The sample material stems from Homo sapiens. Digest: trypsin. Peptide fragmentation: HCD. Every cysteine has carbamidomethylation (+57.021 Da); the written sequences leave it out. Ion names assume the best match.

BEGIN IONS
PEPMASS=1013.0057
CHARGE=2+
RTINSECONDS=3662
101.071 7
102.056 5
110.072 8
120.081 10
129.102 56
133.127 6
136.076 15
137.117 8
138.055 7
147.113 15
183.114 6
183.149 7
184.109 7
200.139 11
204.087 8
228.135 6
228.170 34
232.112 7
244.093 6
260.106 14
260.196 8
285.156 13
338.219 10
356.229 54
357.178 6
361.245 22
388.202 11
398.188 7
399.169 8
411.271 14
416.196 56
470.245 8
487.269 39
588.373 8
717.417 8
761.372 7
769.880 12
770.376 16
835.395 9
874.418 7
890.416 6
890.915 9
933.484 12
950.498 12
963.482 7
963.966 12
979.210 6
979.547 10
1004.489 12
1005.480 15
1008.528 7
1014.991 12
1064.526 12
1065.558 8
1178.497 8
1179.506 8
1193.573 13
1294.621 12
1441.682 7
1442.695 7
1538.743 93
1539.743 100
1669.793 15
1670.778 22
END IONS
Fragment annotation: 1539.743 is y13 isotope | 1538.743 is y13 | 129.102 is y1-H2O | 356.229 is b3 | 487.269 is b4 | 228.170 is b2 | 361.245 is y3 | 770.376 is y13^2 isotope | 1669.793 is y14 | 147.113 is y1 | 260.106 is int QM | 1193.573 is y10 | 769.880 is y13^2 | 1064.526 is y9 | 933.484 is y8 | 1004.489 is parent-NH3^2 | 1294.621 is y11 | 200.139 is int NI-CO | 388.202 is int KQM | 338.219 is b3-H2O | 120.081 is immonium F | 890.915 is y15-NH3^2 | 835.395 is y14^2 | 470.245 is b4-NH3 | 588.373 is y5 | 717.417 is y6 | 260.196 is y2 | 232.112 is int QM-CO | 1442.695 is y12 isotope | 101.071 is immonium Q | 1441.682 is y12 | 963.482 is y16^2 | 228.135 is int NI | 890.416 is y15-H2O^2 | 357.178 is int ENI | 244.093 is int EN | 102.056 is immonium E
Top candidate: VKQMPFTEMSEENITIK (0.99)
Modified residues: none | Protein match: DNA mismatch repair protein Msh2 (MSH2, P43246) | Organism: Homo sapiens | Precursor neutral mass: 2023.997 Da | Residues the ladder does not order: S10-E11, N13-I14